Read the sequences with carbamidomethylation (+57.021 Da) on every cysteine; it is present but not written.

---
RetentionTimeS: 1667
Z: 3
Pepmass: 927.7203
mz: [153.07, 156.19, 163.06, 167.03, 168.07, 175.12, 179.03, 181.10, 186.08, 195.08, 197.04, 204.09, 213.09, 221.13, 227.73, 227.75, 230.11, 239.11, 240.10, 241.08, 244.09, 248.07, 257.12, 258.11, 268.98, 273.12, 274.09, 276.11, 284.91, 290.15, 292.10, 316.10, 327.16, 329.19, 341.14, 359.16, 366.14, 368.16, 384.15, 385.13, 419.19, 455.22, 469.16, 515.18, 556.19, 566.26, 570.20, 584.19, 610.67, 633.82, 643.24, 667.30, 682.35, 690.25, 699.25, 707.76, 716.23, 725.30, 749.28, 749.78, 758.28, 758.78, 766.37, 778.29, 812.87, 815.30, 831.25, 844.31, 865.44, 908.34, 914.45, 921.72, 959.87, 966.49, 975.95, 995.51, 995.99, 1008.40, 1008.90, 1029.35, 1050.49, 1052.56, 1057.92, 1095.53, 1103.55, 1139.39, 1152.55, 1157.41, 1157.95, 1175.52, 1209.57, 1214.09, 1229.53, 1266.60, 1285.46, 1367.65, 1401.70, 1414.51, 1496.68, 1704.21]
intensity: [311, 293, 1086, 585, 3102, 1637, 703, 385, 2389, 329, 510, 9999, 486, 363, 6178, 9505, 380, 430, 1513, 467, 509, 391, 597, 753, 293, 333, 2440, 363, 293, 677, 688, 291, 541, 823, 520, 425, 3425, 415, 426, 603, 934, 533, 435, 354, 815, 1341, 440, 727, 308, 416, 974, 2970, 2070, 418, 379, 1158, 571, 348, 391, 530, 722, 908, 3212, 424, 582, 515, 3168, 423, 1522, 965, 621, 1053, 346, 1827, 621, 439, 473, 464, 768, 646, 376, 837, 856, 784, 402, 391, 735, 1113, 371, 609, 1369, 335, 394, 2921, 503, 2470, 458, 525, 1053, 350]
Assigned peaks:
- y1, 175.12
- y2, 290.15
- y3, 419.19
- y4, 566.26
- y5, 667.30
- y6, 766.37
- y7, 865.44
- y8, 966.49
- y9, 1095.53
- y10, 1152.55
- y11, 1209.57
- y12, 1266.60
- y13, 1367.65
- y14, 1496.68
- y15 2+, 812.87
- y18 2+, 975.95
- b2, 248.07
- b3, 385.13
- b5, 556.19
- b6, 716.23
- b7, 831.25
- b9, 1029.35
- b9 2+, 515.18
- b10, 1157.41
- b11, 1285.46
- b11 2+, 643.24
- b12, 1414.51
- b12 2+, 707.76
- b13 2+, 758.28
- b15 2+, 815.30
- b17 2+, 908.34
- b19 2+, 1008.40
- b20 2+, 1057.92
- y2-NH3, 273.12
- b10-H2O, 1139.39
- b10-H2O 2+, 570.20
- b12-NH3 2+, 699.25
- b13-H2O 2+, 749.28
- b13-NH3 2+, 749.78
- b14-NH3 2+, 778.29
- precursor-H2O 3+, 921.72
- internal GGE, 244.09
- internal PTQ, 327.16
- internal QET-H2O, 341.14
- internal QET, 359.16
- internal PTQQ, 455.22
- internal CHGN, 469.16
- b13 2+ isotope, 758.78
- b19 2+ isotope, 1008.90
Likeliest peptide: SCHGNCDPTQQETGGGETVVTFEDR
Est. probability: 99%
Modifications: only the fixed ones
Elemental formula: C110H169N35O46S2
Calculated monoisotopic mass: 2780.1402 Da
Precursor error: -0.4 ppm
Cleavages seen: 21 of 24
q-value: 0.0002
Neutral mass: 2780.139 Da
Residues whose order the peaks leave open: S1-C2, G4-N5, P8-T9

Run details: Protein digestion was performed with trypsin. Fragmentation method: HCD.